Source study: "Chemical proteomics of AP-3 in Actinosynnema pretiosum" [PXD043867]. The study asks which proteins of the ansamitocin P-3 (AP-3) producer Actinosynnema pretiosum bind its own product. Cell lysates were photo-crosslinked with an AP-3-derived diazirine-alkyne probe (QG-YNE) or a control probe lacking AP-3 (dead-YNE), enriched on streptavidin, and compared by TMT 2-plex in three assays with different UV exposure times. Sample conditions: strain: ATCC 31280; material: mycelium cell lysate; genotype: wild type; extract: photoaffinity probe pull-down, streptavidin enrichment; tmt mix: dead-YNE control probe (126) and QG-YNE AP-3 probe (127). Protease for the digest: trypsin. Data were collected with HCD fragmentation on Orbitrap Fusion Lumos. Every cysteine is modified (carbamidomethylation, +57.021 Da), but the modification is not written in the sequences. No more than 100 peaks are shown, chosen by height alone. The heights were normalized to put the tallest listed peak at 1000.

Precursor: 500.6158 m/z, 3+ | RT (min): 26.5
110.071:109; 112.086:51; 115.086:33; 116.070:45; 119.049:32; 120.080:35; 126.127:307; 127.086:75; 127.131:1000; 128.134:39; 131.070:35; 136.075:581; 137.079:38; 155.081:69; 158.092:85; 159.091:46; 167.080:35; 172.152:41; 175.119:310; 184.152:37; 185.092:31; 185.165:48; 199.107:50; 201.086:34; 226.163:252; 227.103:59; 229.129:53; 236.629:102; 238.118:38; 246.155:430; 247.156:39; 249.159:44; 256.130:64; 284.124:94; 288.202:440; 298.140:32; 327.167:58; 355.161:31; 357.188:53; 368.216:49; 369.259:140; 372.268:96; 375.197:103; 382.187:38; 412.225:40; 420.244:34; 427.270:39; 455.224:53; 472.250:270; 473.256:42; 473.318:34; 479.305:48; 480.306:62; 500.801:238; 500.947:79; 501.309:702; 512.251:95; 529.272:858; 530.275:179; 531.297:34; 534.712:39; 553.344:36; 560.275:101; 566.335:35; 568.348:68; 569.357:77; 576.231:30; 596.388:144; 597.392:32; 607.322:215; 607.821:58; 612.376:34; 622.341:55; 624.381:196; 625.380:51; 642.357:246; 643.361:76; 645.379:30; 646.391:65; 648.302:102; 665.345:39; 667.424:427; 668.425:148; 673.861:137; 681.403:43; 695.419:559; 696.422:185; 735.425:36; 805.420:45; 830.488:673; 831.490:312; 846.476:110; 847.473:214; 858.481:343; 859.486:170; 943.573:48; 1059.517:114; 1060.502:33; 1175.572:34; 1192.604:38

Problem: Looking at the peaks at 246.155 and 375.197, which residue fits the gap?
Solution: Between the peaks lies a gap of 129.042, matching glutamate (E), for which the residue mass is 129.043.

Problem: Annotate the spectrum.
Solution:
- y1 +R, 175.12
- y2 +A, 246.16
- y3 +E, 375.20
- y4 +P, 472.25
- y4^2, 236.63
- y5 +G, 529.27
- y6 +I, 642.36
- y7 +Y, 805.42
- b3 +LVR, 369.26
- b5 +PS, 553.34
- b6 +A, 624.38
- b7 +A, 695.42
- b8 +Y, 858.48
- y1-17, 158.09
- y2-17, 229.13
- y3-18, 357.19
- y4-17, 455.22
- a2, 185.17
- a6, 596.39
- a7, 667.42
- a8, 830.49
- int(GP-28), 127.09
- int(GP), 155.08
- int(PS-18), 167.08
- int(PS), 185.09
- int(PE-28), 199.11
- int(EA), 201.09
- int(PE), 227.10
- int(PSA-18), 238.12
- int(PSA), 256.13
- int(GPE), 284.12
- int(PEA), 298.14
- int(PSAA), 327.17
- int(GPEA), 355.16
- imm(R-17), 112.09
- imm(Y), 136.08
- imm(Y) isotope, 137.08
- y2 isotope, 247.16
- y4 isotope, 473.26
- y5 isotope, 530.28
- a6 isotope, 597.39
- b6 isotope, 625.38
- y6 isotope, 643.36
- a7 isotope, 668.43
- b7 isotope, 696.42
- a8 isotope, 831.49
- b8 isotope, 859.49

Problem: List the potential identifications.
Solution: LVRPSAAYIGPEAR
Estimated confidence: 0.99

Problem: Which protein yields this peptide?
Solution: citrate synthase (unknown stereospecificity) (KCV87_17990, A0AA45L254), residues 346 to 359.